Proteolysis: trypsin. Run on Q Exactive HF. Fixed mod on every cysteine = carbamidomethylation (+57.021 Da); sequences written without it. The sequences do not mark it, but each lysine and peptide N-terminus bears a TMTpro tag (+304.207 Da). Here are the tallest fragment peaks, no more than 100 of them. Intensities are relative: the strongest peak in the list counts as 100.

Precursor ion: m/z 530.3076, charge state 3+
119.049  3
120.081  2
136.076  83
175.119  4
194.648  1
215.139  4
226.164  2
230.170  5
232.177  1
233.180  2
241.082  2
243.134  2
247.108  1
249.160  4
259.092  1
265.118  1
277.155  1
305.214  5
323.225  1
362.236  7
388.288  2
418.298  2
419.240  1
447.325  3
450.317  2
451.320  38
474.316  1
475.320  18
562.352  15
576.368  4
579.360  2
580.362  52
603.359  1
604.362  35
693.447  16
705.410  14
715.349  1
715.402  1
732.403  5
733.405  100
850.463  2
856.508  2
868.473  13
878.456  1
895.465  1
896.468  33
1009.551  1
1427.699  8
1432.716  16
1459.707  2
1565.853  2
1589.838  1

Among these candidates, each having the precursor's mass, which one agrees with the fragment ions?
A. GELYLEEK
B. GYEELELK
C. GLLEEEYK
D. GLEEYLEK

D, that is, GLEEYLEK.

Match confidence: secure
Marked peaks: 451.32 [y1], 226.16 [y1^2], 580.36 [y2], 693.45 [y3], 856.51 [y4], 362.24 [b1], 475.32 [b2], 604.36 [b3], 733.41 [b4], 896.47 [b5], 1009.55 [b6], 562.35 [y2-18], 878.46 [b5-18], 447.33 [a2], 576.37 [a3], 705.41 [a4], 868.47 [a5], 215.14 [internal LE-28], 241.08 [internal EE-18], 243.13 [internal LE], 249.16 [internal YL-28], 259.09 [internal EE], 277.16 [internal YL], 136.08 [imm. Y], 305.21 [cleaved tag]